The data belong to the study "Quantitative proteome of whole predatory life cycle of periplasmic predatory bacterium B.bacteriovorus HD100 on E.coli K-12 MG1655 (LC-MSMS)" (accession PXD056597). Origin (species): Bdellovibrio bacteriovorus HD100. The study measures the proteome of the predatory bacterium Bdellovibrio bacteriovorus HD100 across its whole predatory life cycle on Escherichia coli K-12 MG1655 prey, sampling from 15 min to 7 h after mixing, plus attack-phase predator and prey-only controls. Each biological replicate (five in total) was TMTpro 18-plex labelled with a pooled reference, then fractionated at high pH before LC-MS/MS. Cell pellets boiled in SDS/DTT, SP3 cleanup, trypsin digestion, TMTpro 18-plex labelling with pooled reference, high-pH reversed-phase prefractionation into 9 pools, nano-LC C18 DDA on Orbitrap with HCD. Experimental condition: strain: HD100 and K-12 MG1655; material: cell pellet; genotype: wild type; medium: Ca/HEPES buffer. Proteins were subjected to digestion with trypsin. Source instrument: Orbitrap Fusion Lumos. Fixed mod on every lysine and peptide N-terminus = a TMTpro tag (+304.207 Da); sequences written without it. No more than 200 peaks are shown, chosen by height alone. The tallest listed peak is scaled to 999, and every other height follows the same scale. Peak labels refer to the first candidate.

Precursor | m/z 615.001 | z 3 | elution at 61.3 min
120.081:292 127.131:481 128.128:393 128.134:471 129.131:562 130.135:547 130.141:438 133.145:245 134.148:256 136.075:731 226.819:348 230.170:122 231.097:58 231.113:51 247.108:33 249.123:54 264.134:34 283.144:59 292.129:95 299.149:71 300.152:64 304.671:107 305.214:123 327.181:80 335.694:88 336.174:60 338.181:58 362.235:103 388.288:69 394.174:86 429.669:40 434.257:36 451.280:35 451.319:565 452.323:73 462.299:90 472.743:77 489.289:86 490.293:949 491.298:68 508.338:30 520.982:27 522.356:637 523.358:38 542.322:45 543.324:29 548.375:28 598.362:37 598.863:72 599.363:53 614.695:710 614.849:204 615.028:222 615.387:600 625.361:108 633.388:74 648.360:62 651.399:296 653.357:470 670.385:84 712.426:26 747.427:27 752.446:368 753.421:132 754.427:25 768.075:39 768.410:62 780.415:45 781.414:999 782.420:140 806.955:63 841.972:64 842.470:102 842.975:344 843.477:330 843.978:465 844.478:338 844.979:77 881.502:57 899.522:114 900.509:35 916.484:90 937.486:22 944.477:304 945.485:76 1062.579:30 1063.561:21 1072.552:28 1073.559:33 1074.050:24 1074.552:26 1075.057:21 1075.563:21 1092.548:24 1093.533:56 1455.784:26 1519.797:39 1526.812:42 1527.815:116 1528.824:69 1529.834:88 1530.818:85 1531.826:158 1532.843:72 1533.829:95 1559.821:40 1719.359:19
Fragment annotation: [(451.319, "y_1 +K"), (522.356, "y_2 +A"), (651.399, "y_3 +E"), (752.446, "y_4 +T"), (899.522, "y_5 +F"), (1062.579, "y_6 +Y"), (362.235, "b_1 +G"), (490.293, "b_2 +Q"), (653.357, "b_3 +Y"), (781.414, "b_4 +Q"), (944.477, "b_5 +Y"), (633.388, "y_3-H2O"), (881.502, "y_5-H2O"), (462.299, "a_2"), (625.361, "a_3"), (753.421, "a_4"), (916.484, "a_5"), (231.097, "int TE"), (231.113, "int FT-H2O"), (249.123, "int FT"), (264.134, "int QY-CO"), (292.129, "int QY"), (120.081, "immonium F"), (136.075, "immonium Y"), (305.214, "whole tag"), (127.131, "reporter ion"), (128.128, "reporter ion"), (128.134, "reporter ion"), (129.131, "reporter ion"), (130.135, "reporter ion"), (130.141, "reporter ion"), (133.145, "reporter ion"), (134.148, "reporter ion"), (452.323, "y_1 isotope"), (491.298, "b_2 isotope"), (523.358, "y_2 isotope"), (754.427, "a_4 isotope"), (782.420, "b_4 isotope"), (945.485, "b_5 isotope")]
Proposed peptide: GQYQYFTEAK
Match probability: 0.99
Explained intensity: 61%; Bond coverage: 9 of 9; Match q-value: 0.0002; Source protein: ADP-L-glycero-D-manno-heptose-6-epimerase (rfaD, Q6MHK5); Residues: 278-287; Species: Bdellovibrio bacteriovorus; Measured neutral mass: 1841.981 Da; Residues the ladder does not order: none